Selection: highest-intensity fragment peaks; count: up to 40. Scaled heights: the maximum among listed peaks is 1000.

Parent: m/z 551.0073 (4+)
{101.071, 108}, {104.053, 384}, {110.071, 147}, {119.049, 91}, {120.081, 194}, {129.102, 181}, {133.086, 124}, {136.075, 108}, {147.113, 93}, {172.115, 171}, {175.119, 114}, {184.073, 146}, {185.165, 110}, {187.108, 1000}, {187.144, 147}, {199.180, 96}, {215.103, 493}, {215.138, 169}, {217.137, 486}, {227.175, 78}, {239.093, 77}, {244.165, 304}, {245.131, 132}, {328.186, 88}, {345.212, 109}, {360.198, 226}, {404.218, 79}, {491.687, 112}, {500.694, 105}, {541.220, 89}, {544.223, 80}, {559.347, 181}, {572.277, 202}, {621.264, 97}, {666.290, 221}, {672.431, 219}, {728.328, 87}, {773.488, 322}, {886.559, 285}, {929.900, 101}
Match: MLVGMVDTIFADVAQPDQGR + a calcium ion in place of two protons (+37.947 Da) (site open) (40%); or none of these (60%)
Measured neutral mass: 2200.000 Da
Peak assignments:
y1: 175.119
y3: 360.198
y5: 572.277
y11++: 621.264
y13++: 728.328
b2: 245.131
a2: 217.137
imm Q: 101.071
imm M: 104.053
imm F: 120.081

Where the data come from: Species: Drosophila melanogaster. The protein sample was treated with trypsin for digestion. Fragmentation by HCD; spectra measured on Q Exactive.